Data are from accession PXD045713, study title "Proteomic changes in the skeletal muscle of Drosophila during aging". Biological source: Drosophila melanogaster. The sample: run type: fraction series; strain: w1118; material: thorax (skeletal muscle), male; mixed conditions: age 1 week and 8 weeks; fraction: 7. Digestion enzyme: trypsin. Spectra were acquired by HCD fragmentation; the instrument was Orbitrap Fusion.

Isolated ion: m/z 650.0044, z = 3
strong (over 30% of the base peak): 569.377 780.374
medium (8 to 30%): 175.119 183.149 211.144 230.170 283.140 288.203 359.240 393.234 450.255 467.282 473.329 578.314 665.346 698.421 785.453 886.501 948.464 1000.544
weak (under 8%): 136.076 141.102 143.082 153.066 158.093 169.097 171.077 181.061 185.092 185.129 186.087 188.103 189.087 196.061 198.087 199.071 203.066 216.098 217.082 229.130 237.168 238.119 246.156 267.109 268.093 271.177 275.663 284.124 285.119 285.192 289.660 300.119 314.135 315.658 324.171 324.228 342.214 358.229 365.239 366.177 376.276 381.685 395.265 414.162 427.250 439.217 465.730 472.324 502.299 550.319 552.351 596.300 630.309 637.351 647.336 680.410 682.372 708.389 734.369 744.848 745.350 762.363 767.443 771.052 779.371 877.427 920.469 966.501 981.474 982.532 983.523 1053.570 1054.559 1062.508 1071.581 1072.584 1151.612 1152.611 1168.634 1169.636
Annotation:
ion	m/z
y1	175.119
y2	246.156
y3	359.240
y4	472.324
y5	569.377
y5(2+)	285.192
y6	698.421
y7	785.453
y8	886.501
y9	1000.544
y10	1071.581
y11	1168.634
b1	393.234
b2	450.255
b3	578.314
b4	665.346
b5	780.374
b6	877.427
b7	948.464
b8	1062.508
y1-17	158.093
y2-17	229.130
y3-17	342.214
y5-17	552.351
y6-18	680.410
y7-18	767.443
y9-18	982.532
y9-17	983.523
y10-18	1053.570
y10-17	1054.559
y11-17	1151.612
b4-18	647.336
b5-18	762.363
a1	365.239
a3	550.319
a4	637.351
a7	920.469
internal PA-28	141.102
internal PA	169.097
internal TS-18	171.077
internal PI-28	183.149
internal LA	185.129
internal GQ	186.087
internal QS-28	188.103
internal TS	189.087
internal QS-18	198.087
internal SE-18	199.071
internal SD	203.066
internal PI	211.144
internal QS	216.098
internal SE	217.082
internal PAN	283.140
internal DPA	284.124
internal SDP	300.119
internal SEP	314.135
internal PIL	324.228
internal PILA	395.265
Imm-Y	136.076
whole tag	230.170
y10 iso1	1072.584
y11-17 iso1	1152.611
y11 iso1	1169.636
Proposed peptide: (+229.16)-YGQSDPANTSEPILAR, 0.99
Precursor error: +0.7 ppm
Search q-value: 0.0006
Source protein: Bent, isoform F (bt, D1YSG0)
Taxon: Drosophila melanogaster
Measured neutral mass: 1946.991 Da
Order taken from the database: none